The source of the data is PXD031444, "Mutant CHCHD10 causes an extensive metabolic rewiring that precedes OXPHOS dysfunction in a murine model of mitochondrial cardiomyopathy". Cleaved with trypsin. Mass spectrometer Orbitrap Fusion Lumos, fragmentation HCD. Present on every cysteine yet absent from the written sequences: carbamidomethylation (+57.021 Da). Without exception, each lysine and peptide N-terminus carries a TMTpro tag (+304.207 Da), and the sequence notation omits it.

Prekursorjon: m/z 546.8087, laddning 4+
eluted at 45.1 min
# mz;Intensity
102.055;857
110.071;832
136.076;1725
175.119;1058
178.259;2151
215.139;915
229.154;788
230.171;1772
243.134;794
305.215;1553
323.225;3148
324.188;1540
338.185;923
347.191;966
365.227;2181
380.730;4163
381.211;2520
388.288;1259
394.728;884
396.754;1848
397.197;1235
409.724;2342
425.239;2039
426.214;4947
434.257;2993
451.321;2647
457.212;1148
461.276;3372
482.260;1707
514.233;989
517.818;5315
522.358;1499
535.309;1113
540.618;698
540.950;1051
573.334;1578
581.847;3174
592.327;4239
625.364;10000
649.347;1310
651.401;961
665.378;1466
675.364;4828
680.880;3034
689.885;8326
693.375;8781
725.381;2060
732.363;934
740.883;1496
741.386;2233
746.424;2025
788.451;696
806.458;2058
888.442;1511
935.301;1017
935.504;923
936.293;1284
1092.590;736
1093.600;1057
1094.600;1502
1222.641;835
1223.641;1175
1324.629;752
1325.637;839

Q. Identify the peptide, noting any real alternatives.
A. ETGTLESQLEANKR, very strong, 99%

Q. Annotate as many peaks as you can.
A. E immonium 102.055, y1 175.119, internal TL 215.139, internal LE 243.134, cleaved tag 305.215, y4^2 396.754, b1 434.257, y5^2 461.276, y6^2 517.818, b2 535.309, y7-NH3^2 573.334, y7^2 581.847, b3 592.327, y8^2 625.364, a4 665.378, b4-H2O 675.364, y9-H2O^2 680.880, y9^2 689.885, b4 693.375, y10^2 746.424, b5-H2O 788.451, b5 806.458, b6 935.504

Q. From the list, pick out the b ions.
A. b1, b2, b3, b4, b5 and b6.

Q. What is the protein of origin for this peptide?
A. Spectrin alpha chain, erythrocytic 1 (Spta1, P08032), residues 2184 to 2197.

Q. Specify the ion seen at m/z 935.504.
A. Peak at m/z 935.504, assigned b6: the first 6 residues (ETGTLE), charge 1+.